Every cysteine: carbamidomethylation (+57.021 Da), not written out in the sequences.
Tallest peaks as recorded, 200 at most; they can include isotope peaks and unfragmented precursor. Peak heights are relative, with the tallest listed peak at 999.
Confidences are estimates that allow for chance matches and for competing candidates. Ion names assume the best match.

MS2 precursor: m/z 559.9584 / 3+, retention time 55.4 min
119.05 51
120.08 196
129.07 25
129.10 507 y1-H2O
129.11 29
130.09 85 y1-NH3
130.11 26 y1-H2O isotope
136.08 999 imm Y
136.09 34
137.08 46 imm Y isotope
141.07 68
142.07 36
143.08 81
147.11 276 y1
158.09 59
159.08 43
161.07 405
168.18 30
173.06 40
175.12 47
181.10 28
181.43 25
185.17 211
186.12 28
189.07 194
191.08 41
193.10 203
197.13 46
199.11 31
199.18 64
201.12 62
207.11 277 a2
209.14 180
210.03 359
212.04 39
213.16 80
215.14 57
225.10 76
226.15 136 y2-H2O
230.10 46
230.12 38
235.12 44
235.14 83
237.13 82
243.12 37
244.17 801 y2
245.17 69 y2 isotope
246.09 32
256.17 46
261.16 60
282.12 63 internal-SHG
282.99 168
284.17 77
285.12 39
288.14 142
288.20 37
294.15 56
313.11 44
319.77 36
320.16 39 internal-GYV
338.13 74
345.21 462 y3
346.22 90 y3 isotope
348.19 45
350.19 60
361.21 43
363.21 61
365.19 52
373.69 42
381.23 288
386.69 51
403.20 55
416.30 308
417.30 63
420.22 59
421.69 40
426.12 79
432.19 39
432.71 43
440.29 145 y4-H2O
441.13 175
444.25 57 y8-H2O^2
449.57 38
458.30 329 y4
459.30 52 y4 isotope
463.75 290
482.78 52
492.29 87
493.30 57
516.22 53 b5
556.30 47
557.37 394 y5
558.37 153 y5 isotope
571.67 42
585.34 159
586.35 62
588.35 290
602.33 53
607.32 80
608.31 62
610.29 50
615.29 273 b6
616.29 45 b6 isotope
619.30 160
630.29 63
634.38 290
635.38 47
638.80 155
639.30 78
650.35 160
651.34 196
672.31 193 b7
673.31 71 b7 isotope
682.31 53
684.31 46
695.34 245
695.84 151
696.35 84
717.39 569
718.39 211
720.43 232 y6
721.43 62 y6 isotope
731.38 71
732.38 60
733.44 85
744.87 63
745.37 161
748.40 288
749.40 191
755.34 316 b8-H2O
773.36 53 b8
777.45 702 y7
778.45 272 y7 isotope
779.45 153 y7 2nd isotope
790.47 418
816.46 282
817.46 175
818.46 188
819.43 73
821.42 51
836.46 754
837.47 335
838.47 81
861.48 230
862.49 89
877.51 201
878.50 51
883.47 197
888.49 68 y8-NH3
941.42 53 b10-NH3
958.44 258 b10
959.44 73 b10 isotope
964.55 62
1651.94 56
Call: AYSHGVGTQGYVITPK - near certain
Formula: C76H116N20O23 | Calculated mass: 1676.8522 Da | Share of listed intensity explained: 37% | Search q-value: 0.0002 | Residues whose order the peaks leave open: A1-G5
Probable co-eluting peptide: KIQQSYLVEGDLRK, 3+, precursor 559.65. Ions: 416.30 -> y3; 585.34 -> b5; 588.35 -> y5; 717.39 -> y6; 748.40 -> b6; 816.46 -> y7; 861.48 -> b7

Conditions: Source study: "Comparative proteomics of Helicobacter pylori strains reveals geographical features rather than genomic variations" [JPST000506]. The digesting enzyme was trypsin.